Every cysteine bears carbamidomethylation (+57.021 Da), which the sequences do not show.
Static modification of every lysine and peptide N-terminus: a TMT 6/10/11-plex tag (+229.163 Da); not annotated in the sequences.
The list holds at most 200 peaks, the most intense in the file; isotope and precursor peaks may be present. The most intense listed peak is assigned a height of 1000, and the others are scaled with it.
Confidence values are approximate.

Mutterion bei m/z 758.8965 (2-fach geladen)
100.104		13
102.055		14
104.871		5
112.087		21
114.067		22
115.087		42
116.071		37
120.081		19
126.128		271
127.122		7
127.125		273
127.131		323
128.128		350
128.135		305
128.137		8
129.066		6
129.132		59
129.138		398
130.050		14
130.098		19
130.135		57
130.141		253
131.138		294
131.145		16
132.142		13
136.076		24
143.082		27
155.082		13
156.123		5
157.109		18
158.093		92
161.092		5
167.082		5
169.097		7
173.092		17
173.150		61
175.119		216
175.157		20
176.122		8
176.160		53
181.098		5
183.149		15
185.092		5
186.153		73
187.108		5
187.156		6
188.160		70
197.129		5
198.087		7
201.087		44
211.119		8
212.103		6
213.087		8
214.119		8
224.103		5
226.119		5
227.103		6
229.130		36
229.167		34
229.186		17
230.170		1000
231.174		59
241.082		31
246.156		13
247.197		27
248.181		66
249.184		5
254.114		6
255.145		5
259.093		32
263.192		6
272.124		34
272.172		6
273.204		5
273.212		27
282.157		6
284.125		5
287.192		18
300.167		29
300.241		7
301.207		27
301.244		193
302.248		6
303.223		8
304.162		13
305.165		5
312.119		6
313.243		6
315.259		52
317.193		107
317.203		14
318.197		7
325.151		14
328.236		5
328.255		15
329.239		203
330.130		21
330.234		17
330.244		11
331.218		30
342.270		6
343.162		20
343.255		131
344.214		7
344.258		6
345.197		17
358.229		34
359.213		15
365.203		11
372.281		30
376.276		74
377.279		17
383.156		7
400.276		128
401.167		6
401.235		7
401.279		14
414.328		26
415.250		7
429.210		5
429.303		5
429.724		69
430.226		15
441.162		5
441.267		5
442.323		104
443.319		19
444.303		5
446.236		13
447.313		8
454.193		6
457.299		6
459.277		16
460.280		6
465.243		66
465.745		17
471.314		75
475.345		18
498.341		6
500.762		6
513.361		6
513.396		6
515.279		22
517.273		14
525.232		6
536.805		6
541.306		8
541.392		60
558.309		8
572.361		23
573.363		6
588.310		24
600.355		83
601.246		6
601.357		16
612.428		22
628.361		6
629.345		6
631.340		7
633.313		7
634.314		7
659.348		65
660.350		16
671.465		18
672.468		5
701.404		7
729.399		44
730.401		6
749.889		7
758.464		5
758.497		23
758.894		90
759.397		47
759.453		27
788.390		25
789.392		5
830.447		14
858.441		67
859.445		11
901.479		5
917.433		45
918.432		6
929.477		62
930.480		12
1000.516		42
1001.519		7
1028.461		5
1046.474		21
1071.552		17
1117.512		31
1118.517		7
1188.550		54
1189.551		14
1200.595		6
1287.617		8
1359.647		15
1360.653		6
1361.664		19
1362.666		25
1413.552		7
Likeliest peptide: VAAEEEAAAEAAR
ID confidence: near certain, 99%
Also possible: n/a
PTMs: only the fixed ones
Chemical formula: C60[13C]4H106N17[15N]O24
Calculated monoisotopic mass: 1515.7732 Da
Precursor error: +3.5 ppm
Matched intensity: 73%
Peak annotations: imm. E at 102.055 | imm. R-NH3 at 112.087 | tag reporter at 126.128 | tag reporter at 127.122 | tag reporter at 127.125 | tag reporter at 127.131 | tag reporter at 128.128 | tag reporter at 128.135 | tag reporter at 128.137 | tag reporter at 129.132 | tag reporter at 129.138 | tag reporter at 130.135 | tag reporter at 130.141 | tag reporter at 131.138 | tag reporter at 131.145 | tag reporter iso1 at 132.142 | y1-H2O at 157.109 | y1-NH3 at 158.093 | y1 at 175.119 | y1 iso1 at 176.122 | internal-AAA at 214.119 | y2-NH3 at 229.130 | whole tag at 230.170 | whole tag iso1 at 231.174 | y2 at 246.156 | internal-AAE-H2O at 254.114 | internal-AAE at 272.124 | y3-NH3 at 300.167 | a1 at 301.244 | a1 iso1 at 302.248 | internal-AEE-H2O at 312.119 | y3 at 317.193 | y3 iso1 at 318.197 | b1 at 329.239 | internal-AEE at 330.130 | b1 iso1 at 330.244 | internal-EAAA at 343.162 | a2 at 372.281 | b2 at 400.276 | internal-AAEE at 401.167 | b2 iso1 at 401.279 | y4-NH3 at 429.210 | a3 at 443.319 | y4 at 446.236 | b3 at 471.314 | y5 at 517.273 | a4 at 572.361 | a4 iso1 at 573.363 | y6 at 588.310 | b4 at 600.355 | b4 iso1 at 601.357 | y7 at 659.348 | y7 iso1 at 660.350 | a5 at 701.404 | b5 at 729.399 | b5 iso1 at 730.401 | precursor-H2O++ at 749.889 | precursor++ at 758.894 | precursor++ iso1 at 759.397 | y8 at 788.390 | y8 iso1 at 789.392 | a6 at 830.447 | b6 at 858.441 | b6 iso1 at 859.445 | a7 at 901.479 | y9 at 917.433 | y9 iso1 at 918.432 | b7 at 929.477 | b7 iso1 at 930.480 | b8 at 1000.516 | b8 iso1 at 1001.519 | y10-H2O at 1028.461 | y10 at 1046.474 | b9 at 1071.552 | y11 at 1117.512 | y11 iso1 at 1118.517 | y12 at 1188.550 | y12 iso1 at 1189.551 | b10 at 1200.595

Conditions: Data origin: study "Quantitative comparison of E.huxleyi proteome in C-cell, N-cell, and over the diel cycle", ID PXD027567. Species sampled: Emiliania huxleyi. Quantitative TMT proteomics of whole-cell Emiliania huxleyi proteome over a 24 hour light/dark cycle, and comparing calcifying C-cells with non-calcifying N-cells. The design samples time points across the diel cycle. enzyme=trypsin. Fragmentation: HCD; instrument: Q Exactive HF.